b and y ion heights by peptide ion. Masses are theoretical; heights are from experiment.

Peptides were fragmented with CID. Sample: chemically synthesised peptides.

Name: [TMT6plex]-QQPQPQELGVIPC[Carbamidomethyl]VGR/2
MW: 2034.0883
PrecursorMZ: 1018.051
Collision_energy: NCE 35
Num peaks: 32
331.209 3 y3
358.229 25 b1
485.779 3 y9 2+
486.287 54 b2
491.239 3 y4
583.340 3 b3
588.292 88 y5
614.329 5 y11 2+
662.856 1 y12 2+
701.376 26 y6
711.399 50 b4
775.411 1 y14 2+
800.445 11 y7
808.451 2 b5
839.441 2 y15 2+
857.466 29 y8
936.510 8 b6
970.550 35 y9
1065.553 24 b7
1099.593 9 y10
1178.637 17 b8
1227.651 3 y11
1235.658 9 b9
1324.704 71 y12
1334.727 39 b10
1447.811 64 b11
1452.763 3 y13
1549.816 100 y14
1677.874 8 y15
1704.894 1 b13
1803.963 3 b14
1860.984 3 b15

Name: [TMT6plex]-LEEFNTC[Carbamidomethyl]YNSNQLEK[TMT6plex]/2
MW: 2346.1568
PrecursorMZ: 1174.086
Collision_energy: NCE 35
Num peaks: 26
343.254 11 b1
376.276 56 y1
472.297 56 b2
505.318 67 y2
601.339 100 b3
618.402 44 y3
748.408 78 b4
860.504 44 y5
862.451 89 b5
947.536 67 y6
963.498 67 b6
1061.579 89 y7
1123.529 44 b7
1224.642 56 y8
1286.592 33 b8
1384.673 89 y9
1400.635 44 b9
1485.720 78 y10
1487.667 11 b10
1599.763 56 y11
1601.710 22 b11
1729.769 44 b12
1746.832 44 y12
1842.853 22 b13
1875.874 33 y13
1971.896 44 b14

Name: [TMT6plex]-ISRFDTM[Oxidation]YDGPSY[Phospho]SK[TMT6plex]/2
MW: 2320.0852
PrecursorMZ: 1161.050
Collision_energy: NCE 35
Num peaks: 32
376.276 4 y1
430.286 1 b2
463.308 4 y2
531.739 2 y7 2+
548.787 3 b7 2+
586.387 2 b3
613.271 27 y8 2+
630.318 1 b8 2+
687.832 1 b9 2+
706.337 3 y3
716.342 1 b10 2+
733.456 2 b4
737.312 1 y10 2+
764.869 9 b11 2+
793.369 3 y4
794.826 1 y11 2+
848.483 30 b5
868.360 7 y12 2+
890.422 4 y5
929.900 14 b13 2+
946.410 6 y13 2+
947.444 100 y6
949.530 3 b6
973.416 2 b14 2+
989.926 3 y14 2+
1062.471 12 y7
1096.566 34 b7
1225.534 2 y8
1259.629 2 b8
1374.656 82 b9
1431.678 2 b10
1473.617 11 y10

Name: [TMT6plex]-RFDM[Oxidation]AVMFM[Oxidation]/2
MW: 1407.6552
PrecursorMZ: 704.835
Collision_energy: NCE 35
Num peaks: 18
313.122 26 y2
386.271 6 b1
398.205 3 b4 2+
433.723 4 b5 2+
444.162 21 y3
483.257 24 b6 2+
533.340 3 b2
543.231 5 y4
548.778 59 b7 2+
614.268 4 y5
622.312 100 b8 2+
648.367 71 b3
761.303 20 y6
795.402 3 b4
866.439 5 b5
965.508 33 b6
1096.548 34 b7
1243.616 19 b8

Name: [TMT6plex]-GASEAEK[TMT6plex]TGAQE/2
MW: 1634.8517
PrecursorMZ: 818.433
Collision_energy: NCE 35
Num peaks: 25
287.192 5 b1
347.156 1 y3
358.229 7 b2
431.745 2 y6 2+
445.261 7 b3
505.225 2 y5
531.785 1 y8 2+
566.324 25 b7 2+
574.303 20 b4
616.848 23 b8 2+
639.822 5 y10 2+
645.341 28 b5
675.341 5 y11 2+
680.877 47 b10 2+
744.907 100 b11 2+
774.383 33 b6
862.483 16 y6
991.526 7 y7
1062.563 18 y8
1131.641 6 b7
1191.605 2 y9
1278.637 4 y10
1289.710 2 b9
1349.675 6 y11
1360.747 3 b10

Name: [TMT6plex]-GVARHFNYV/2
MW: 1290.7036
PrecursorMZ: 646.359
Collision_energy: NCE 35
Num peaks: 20
281.150 3 y2
287.192 7 b1
307.203 4 b4 2+
375.732 8 b5 2+
386.260 11 b2
395.193 1 y3
418.214 1 y6 2+
449.266 15 b6 2+
457.297 15 b3
506.288 80 b7 2+
542.261 2 y4
587.820 100 b8 2+
613.398 25 b4
679.320 17 y5
750.457 5 b5
835.421 6 y6
897.526 3 b6
906.458 12 y7
1005.526 5 y8
1011.569 4 b7

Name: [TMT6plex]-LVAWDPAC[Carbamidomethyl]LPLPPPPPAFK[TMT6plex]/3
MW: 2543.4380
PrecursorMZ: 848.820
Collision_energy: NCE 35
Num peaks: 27
346.221 3 y4 2+
376.276 4 y1
394.747 8 y5 2+
442.323 2 b2
443.273 15 y6 2+
491.800 8 y7 2+
513.360 1 b3
523.344 3 y2
540.326 100 y8 2+
594.381 3 y3
645.395 11 y10 2+
691.434 7 y4
699.439 1 b4
701.937 3 y11 2+
781.952 22 y12 2+
788.487 4 y5
814.466 5 b5
817.471 9 y13 2+
885.540 5 y6
982.556 5 b7
1052.069 2 y17 2+
1079.645 22 y8
1142.587 3 b8
1192.729 1 y9
1255.671 12 b9
1289.782 3 y10
1465.807 20 b11

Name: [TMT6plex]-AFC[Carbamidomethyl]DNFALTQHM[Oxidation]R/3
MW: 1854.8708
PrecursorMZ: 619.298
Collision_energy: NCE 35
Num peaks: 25
230.110 16 y3 2+
301.207 4 b1
322.154 16 y2
344.663 12 y5 2+
401.205 12 y6 2+
436.724 20 y7 2+
448.276 24 b2
459.213 32 y3
510.258 16 y8 2+
567.280 24 y9 2+
587.272 56 y4
608.306 36 b3
624.793 28 y10 2+
688.320 96 y5
704.808 8 y11 2+
723.333 40 b4
767.869 32 b11 2+
778.343 8 y12 2+
801.404 76 y6
837.376 100 b5
841.387 16 b12 2+
872.441 48 y7
984.445 28 b6
1055.482 48 b7
1168.566 12 b8

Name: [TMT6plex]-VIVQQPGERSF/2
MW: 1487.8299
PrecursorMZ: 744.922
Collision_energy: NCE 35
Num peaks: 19
253.118 1 y2
329.239 69 b1
409.219 27 y3
410.701 5 y7 2+
442.323 65 b2
538.262 3 y4
541.391 49 b3
595.283 5 y5
618.867 77 b9 2+
662.383 48 b10 2+
669.450 51 b4
692.336 82 y6
797.508 100 b5
820.395 21 y7
948.453 37 y8
951.582 6 b7
1047.522 60 y9
1080.625 26 b8
1160.606 95 y10

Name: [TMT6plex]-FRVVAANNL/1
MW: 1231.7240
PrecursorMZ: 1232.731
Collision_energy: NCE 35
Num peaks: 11
377.239 8 b1
533.340 29 b2
601.330 1 y6
632.408 10 b3
700.399 2 y7
731.477 19 b4
802.514 20 b5
856.500 94 y8
873.551 24 b6
987.594 52 b7
1101.637 100 b8

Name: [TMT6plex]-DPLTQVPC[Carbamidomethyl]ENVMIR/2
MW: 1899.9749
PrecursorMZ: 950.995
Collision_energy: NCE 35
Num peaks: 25
345.197 31 b1
419.243 2 y3
442.250 2 b2
518.312 2 y4
555.334 9 b3
632.355 12 y5
656.382 6 b4
673.831 3 y11 2+
761.397 2 y6
778.900 3 y13 2+
784.440 36 b5
883.509 51 b6
921.428 4 y7
1018.481 100 y8
1117.549 22 y9
1140.592 1 b8
1245.608 12 y10
1269.635 5 b9
1346.656 15 y11
1383.678 2 b10
1459.740 2 y12
1482.746 2 b11
1556.792 56 y13
1613.786 2 b12
1726.871 4 b13

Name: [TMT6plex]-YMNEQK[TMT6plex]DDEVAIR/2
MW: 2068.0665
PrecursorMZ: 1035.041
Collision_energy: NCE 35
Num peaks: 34
359.240 5 y3
393.234 10 b1
458.309 31 y4
524.274 9 b2
587.351 100 y5
587.835 36 y8 2+
626.842 3 b6 2+
638.317 12 b3
651.864 7 y9 2+
684.355 16 b7 2+
702.378 93 y6
716.386 7 y10 2+
741.869 24 b8 2+
767.360 26 b4
773.407 6 y11 2+
806.390 27 b9 2+
817.405 13 y7
838.927 14 y12 2+
855.924 30 b10 2+
891.443 53 b11 2+
895.418 11 b5
947.985 29 b12 2+
1174.663 10 y8
1252.676 10 b6
1302.721 15 y9
1367.703 87 b7
1431.764 5 y10
1482.730 90 b8
1545.807 11 y11
1611.772 15 b9
1676.848 9 y12
1710.841 6 b10
1781.878 7 b11
1894.962 20 b12